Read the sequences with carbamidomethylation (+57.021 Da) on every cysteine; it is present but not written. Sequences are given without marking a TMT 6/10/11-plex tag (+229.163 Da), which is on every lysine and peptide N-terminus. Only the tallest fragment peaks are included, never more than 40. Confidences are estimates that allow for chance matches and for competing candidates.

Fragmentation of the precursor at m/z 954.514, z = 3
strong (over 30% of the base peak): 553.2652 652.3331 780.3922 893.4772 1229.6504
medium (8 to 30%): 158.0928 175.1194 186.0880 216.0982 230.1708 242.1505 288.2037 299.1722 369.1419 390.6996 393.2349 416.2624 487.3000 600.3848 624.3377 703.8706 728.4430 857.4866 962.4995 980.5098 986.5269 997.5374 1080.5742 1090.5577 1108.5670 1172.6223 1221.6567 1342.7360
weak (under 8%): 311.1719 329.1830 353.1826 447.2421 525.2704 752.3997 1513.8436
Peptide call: YCVQLSQIQGLIGSVEEQLAQLR
Certainty: high, 99%
Modified residues: only the fixed ones; Chemical formula: C122[13C]4H210N33[15N]O39S; Theoretical neutral mass: 2860.5320 Da; Share of listed intensity explained: 92%; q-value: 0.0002; From protein: Keratin, type I cytoskeletal 17 (KRT17, Q04695); Taxon: Homo sapiens; Measured neutral mass: 2860.520 Da
Assigned peaks: 175.12 y1+; 288.20 y2+; 416.26 y3+; 487.30 y4+; 600.38 y5+; 728.44 y6+; 857.49 y7+; 986.53 y8+; 1172.62 y10+; 1229.65 y11+; 1342.74 y12+; 393.23 b1+; 553.27 b2+; 652.33 b3+; 780.39 b4+; 893.48 b5+; 980.51 b6+; 1108.57 b7+; 1221.66 b8+; 158.09 y1-NH3+; 962.50 b6-H2O+; 1090.56 b7-H2O+; 525.27 a2+; 624.34 a3+; 752.40 a4+; 1080.57 a7+; 186.09 internal-QG; 216.10 internal-SQ; 242.15 internal-QL; 299.17 internal-IQG; 311.17 internal-QLS-H2O; 329.18 internal-QLS; 230.17 cleaved tag

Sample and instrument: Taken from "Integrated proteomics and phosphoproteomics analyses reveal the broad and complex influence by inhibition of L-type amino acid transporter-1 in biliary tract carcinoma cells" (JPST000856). Source species: Homo sapiens. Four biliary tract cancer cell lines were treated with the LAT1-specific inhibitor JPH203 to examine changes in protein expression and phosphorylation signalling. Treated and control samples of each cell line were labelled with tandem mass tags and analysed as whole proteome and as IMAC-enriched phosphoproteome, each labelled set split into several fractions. Experimental condition: strain: KKU-100; material: biliary tract cancer cells; extract: IMAC phosphopeptide enrichment. Proteins were digested with trypsin. MS/MS acquired on Q Exactive.